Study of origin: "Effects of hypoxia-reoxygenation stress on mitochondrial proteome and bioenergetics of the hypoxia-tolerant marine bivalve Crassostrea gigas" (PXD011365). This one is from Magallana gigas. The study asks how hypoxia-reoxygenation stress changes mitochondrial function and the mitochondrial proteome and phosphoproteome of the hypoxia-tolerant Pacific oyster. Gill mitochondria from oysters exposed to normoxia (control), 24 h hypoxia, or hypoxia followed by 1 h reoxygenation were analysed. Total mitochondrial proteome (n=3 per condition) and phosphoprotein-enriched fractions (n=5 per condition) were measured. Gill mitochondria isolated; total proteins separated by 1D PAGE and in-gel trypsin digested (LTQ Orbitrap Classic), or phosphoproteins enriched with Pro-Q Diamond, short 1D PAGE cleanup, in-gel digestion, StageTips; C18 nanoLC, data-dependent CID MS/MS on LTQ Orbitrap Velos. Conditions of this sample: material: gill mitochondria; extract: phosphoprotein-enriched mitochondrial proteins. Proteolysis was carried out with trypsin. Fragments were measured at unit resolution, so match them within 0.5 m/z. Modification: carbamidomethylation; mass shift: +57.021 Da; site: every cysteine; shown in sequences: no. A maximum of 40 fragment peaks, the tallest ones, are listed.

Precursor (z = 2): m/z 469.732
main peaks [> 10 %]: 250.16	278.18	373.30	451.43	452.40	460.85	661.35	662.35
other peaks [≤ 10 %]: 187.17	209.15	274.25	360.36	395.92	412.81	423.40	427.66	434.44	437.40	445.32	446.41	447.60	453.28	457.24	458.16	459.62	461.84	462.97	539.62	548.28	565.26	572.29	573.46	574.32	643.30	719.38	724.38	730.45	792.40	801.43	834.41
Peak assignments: 250.16: a2, 278.18: b2, 412.81: y7 2+, 445.32: y4, 460.85: prec-H2O 2+, 548.28: b5-NH3, 565.26: b5, 574.32: y5, 643.30: y6-H2O, 661.35: y6, 662.35: y6 M+1, 792.40: b7
Candidate peptides:
1. NYSEAQVK (0.99)
Formula: C40H63N11O15 | Order not shown by the fragments: Q6-V7